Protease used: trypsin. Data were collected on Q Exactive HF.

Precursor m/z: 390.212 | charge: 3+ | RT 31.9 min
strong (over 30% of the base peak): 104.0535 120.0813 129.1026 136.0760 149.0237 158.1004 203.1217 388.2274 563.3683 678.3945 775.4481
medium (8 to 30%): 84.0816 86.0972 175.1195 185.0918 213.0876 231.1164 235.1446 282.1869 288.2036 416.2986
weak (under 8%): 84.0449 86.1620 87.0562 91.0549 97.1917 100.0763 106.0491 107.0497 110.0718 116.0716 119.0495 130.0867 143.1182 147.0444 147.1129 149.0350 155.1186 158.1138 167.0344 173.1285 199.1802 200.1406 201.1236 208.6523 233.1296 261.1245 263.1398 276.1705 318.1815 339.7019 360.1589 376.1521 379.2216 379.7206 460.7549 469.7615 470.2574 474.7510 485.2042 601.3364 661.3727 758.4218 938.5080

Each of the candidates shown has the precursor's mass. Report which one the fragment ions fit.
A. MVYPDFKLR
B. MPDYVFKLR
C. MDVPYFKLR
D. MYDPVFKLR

MVYPDFKLR, listed as A.

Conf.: near certain
Fragment assignments: K-NH3 immonium at 84.0816, L/I immonium at 86.0972, M immonium at 104.0535, F immonium at 120.0813, Y immonium at 136.0760, y1 at 175.1195, int. PD-CO at 185.0918, y3-NH3^2 at 200.1406, a2 at 203.1217, y3^2 at 208.6523, int. PD at 213.0876, b2 at 231.1164, int. YP-CO at 233.1296, int. VY-CO at 235.1446, int. YP at 261.1245, int. VY at 263.1398, int. FK at 276.1705, y4^2 at 282.1869, y2 at 288.2036, y5^2 at 339.7019, int. PDF at 360.1589, int. YPD at 376.1521, y6-H2O^2 at 379.2216, y6^2 at 388.2274, y3 at 416.2986, y7-H2O^2 at 460.7549, y7^2 at 469.7615, y4 at 563.3683, int. PDFKL at 601.3364, y5-NH3 at 661.3727, y5 at 678.3945, y6-NH3 at 758.4218, y6 at 775.4481, y7 at 938.5080